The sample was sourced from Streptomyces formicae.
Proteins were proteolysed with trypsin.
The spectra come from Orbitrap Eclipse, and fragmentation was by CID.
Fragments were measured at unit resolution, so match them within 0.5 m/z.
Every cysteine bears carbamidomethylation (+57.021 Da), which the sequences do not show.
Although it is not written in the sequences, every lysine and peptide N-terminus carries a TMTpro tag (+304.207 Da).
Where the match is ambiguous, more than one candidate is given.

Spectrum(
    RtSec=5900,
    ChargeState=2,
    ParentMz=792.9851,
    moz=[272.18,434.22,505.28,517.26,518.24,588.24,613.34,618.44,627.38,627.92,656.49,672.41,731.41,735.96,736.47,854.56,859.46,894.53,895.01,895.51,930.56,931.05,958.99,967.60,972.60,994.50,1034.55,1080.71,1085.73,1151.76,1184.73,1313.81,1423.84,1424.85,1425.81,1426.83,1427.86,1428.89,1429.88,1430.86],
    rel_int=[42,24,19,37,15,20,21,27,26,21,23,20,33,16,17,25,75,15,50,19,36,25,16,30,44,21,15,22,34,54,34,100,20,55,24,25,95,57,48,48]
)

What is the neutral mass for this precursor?
1583.956 Da, obtained as 2 × (m/z − 1.00728).

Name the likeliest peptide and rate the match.
EALLQILVEPR
How sure: 99%

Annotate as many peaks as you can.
[(272.18, "y2 +PR"), (613.34, "y5 +LVE"), (854.56, "y7 +QI"), (967.60, "y8 +L"), (1080.71, "y9 +L"), (1151.76, "y10 +A"), (434.22, "b1 +E"), (505.28, "b2 +A"), (618.44, "b3 +L"), (731.41, "b4 +L"), (859.46, "b5 +Q"), (972.60, "b6 +I"), (1085.73, "b7 +L"), (1184.73, "b8 +V"), (1313.81, "b9 +E")]

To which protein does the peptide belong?
ATP-dependent Clp protease ATP-binding subunit ClpX (clpX, A0A291Q880), residues 321 to 331.

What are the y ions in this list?
y2, y5, y7, y8, y9 and y10.

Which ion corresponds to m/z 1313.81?
m/z 1313.81 is identified as b9, representing the first 9 residues (EALLQILVE), charge 1+.

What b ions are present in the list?
b1, b2, b3, b4, b5, b6, b7, b8 and b9.